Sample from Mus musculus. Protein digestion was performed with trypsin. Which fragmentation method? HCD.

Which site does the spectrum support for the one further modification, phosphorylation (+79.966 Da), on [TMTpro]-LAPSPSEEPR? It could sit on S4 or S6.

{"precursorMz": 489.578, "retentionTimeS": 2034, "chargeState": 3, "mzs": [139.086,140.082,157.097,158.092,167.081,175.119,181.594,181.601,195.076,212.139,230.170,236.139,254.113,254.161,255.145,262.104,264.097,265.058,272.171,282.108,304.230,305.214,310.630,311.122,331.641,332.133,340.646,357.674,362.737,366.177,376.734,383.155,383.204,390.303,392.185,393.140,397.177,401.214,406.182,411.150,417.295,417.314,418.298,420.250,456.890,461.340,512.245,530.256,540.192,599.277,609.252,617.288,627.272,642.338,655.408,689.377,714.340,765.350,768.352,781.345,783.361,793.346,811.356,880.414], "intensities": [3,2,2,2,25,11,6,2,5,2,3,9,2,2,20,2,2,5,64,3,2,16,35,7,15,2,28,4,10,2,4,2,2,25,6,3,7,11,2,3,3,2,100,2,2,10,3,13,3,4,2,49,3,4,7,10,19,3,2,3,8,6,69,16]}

Putting the modification on S4 matches y6^2 at 357.674, y5 at 617.288 and y6 at 714.340; putting it on S6 does not. The modified residue is S4: [TMTpro]-LAPS[Phospho]PSEEPR.

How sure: almost certain
Annotation: 158.092 [y1-NH3], 175.119 [y1], 254.161 [y2-H2O], 255.145 [y2-NH3], 265.058 [internal PS[Phospho]], 272.171 [y2], 305.214 [cleaved tag], 357.674 [y6^2], 383.204 [y3-H2O], 390.303 [a1], 392.185 [y7-H3PO4^2], 401.214 [y3], 418.298 [b1], 461.340 [a2], 512.245 [y4-H2O], 530.256 [y4], 599.277 [y5-H2O], 617.288 [y5], 655.408 [b4-H3PO4], 714.340 [y6], 783.361 [y7-H3PO4], 880.414 [y8-H3PO4]